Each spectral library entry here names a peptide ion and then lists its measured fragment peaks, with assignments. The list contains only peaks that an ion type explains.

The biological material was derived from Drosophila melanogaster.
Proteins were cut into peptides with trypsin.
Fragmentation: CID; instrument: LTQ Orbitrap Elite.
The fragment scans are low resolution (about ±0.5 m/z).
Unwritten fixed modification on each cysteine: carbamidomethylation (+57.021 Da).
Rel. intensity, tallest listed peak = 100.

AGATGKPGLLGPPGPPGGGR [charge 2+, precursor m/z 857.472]
340.33	7	b5-H2O
523.39	3	y6-NH3
540.39	6	y6
597.37	4	y7
677.55	4	y8-NH3
679.11	6	y15++
694.49	9	y8
695.54	3	y8 isotope
707.78	13	y16++
725.63	5	a9
735.60	4	b9-H2O
753.62	7	b9
791.65	38	y9
792.74	12	y9 isotope
905.66	3	b11-H2O
923.69	12	b11
924.73	7	b11 isotope
961.73	18	y11
962.72	8	y11 isotope
1074.80	6	y12
1131.77	5	y13
1174.73	5	b14
1210.78	5	y14-H2O
1228.78	100	y14
1229.84	66	y14 isotope
Match confidence: 0.99

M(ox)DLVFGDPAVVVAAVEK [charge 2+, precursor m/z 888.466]
376.33	36	b3
447.39	16	a4
475.38	17	b4
517.40	14	y5
715.63	13	y7
794.59	19	b7
815.20	14	y16++
982.80	76	y10
983.97	25	y10 isotope
1061.61	12	b10
1097.70	50	y11
1154.63	80	y12
1155.79	46	y12 isotope
1301.78	100	y13
1302.83	52	y13 isotope
1400.96	41	y14
1513.96	10	y15
Match confidence: 0.99

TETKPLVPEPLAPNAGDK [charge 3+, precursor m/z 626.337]
390.31	5	y4
441.96	91	y9++
489.53	13	b9-H2O++
498.58	7	b9++
554.95	100	y11++
601.31	13	y6
672.37	39	y7
673.55	12	y7 isotope
709.54	7	y14++
751.61	13	b7-H2O
769.61	83	b7
770.66	28	b7 isotope
773.67	9	y15++
785.57	9	y8
824.35	36	y16++
882.58	79	y9
883.58	20	y9 isotope
995.73	17	b9
996.77	12	b9 isotope
Match confidence: 0.99

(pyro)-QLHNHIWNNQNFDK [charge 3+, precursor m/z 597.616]
307.54	12	b5++
362.43	29	b3
363.84	12	b6++
456.88	40	b7++
476.32	44	b4
477.27	16	b4 isotope
513.93	82	b8++
523.21	73	y4 or y12+++
533.52	17	y8++
571.02	42	b9++
613.38	86	b5
614.35	38	b5 isotope
633.50	12	y5-H2O
651.49	23	y5
652.48	11	y5 isotope
692.31	12	b11++
715.69	22	y11++
726.61	62	b6
727.58	37	b6 isotope
765.51	54	y6
879.62	100	y7
880.69	32	y7 isotope
1065.64	31	y8
1066.64	18	y8 isotope
Match confidence: 0.99

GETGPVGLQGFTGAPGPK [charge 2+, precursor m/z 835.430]
301.38	6	y3
398.42	71	y4
399.45	9	y4 isotope
523.27	16	b6-H2O
526.28	21	y6
541.34	12	b6
580.36	8	b7-H2O
627.41	37	y7
663.60	76	y14++
692.21	50	y15++
711.59	9	b8
733.54	18	y16-H2O++
742.46	38	y16++
774.58	21	y8
775.58	9	y8 isotope
839.47	6	b9
896.62	12	b10
942.61	28	y10-NH3
943.64	8	y10-NH3 isotope
959.60	73	y10
960.68	21	y10 isotope
1043.69	8	b11
1072.67	23	y11
1129.65	100	y12
1130.64	38	y12 isotope
1254.73	11	b14-H2O
1272.68	14	b14
1273.59	6	b14 isotope
1325.90	7	y14
1326.89	5	y14 isotope
Match confidence: 0.99